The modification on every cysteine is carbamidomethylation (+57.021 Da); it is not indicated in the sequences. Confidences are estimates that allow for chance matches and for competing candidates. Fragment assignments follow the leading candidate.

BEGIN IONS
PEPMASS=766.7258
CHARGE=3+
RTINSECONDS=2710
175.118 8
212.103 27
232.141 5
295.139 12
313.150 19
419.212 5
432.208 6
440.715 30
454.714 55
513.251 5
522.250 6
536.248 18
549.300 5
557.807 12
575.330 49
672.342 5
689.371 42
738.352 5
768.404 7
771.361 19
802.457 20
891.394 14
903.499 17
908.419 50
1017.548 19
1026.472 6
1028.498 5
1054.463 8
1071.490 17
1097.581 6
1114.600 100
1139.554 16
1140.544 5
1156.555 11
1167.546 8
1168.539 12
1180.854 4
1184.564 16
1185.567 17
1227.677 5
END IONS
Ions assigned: 1114.60 y10, 454.71 b7(2+), 908.42 b7, 575.33 y5, 689.37 y6, 212.10 internal-PN, 802.46 y7, 771.36 b6, 1017.55 y9, 313.15 internal-PNT, 536.25 b8(2+), 1071.49 b8, 903.50 y8, 1185.57 b9+i, 1184.56 b9, 891.39 b7-17, 295.14 internal-PNT-18, 557.81 y10(2+), 175.12 y1, 1167.55 b9-17, 1054.46 b8-17, 1097.58 y10-17, 672.34 y6-17, 232.14 y2, 1227.68 y11
Proposed peptide: (carb)-VIEDRDHYIPNTLNPVFGR
ID confidence: secure
PTMs: carbamylation on the N-terminus; Chemical formula: C102H156N30O31; Explained intensity: 82%; Protein: Myoferlin (MYOF, Q9NZM1); Position in protein: 1586-1604; Protein's organism: Homo sapiens; Stretches of unproven order: V1-D6, P15-F17

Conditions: Sample organism: Homo sapiens. Sample conditions: material: lung tissue; clinical group: lung squamous cell carcinoma tumor; method: label-free LC-MS/MS, Q Exactive, basic reversed-phase fractionation; fraction: bRPLC fraction 03. The peptides come from proteins digested with trypsin. Dissociation method: HCD.